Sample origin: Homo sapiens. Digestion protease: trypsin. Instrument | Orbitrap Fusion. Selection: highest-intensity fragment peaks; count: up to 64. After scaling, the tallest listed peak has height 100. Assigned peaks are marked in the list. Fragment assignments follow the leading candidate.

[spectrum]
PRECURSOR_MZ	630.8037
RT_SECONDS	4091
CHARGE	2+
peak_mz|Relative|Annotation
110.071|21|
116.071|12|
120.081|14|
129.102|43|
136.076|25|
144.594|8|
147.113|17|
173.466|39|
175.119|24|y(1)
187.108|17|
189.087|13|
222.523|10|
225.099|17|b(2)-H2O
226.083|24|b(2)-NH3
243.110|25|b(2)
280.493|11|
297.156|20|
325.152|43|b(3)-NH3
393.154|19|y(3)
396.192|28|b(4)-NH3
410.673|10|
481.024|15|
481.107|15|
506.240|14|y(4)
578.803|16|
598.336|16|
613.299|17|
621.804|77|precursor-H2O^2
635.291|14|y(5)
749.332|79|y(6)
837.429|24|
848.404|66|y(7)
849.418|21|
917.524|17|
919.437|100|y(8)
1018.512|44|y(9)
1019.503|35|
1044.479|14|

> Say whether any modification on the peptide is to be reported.
Yes, as follows: carboxymethylation on C9.

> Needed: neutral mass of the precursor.
M = (m/z − 1.00728) × 2 = 1259.593 Da.

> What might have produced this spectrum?
QNVAVNELC(+58.01)GR - 0.99

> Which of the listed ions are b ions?
b2.

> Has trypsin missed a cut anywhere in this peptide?
No missed cleavages.

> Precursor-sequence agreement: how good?
Theoretical m/z = 630.8037, thus error = 0.0 ppm.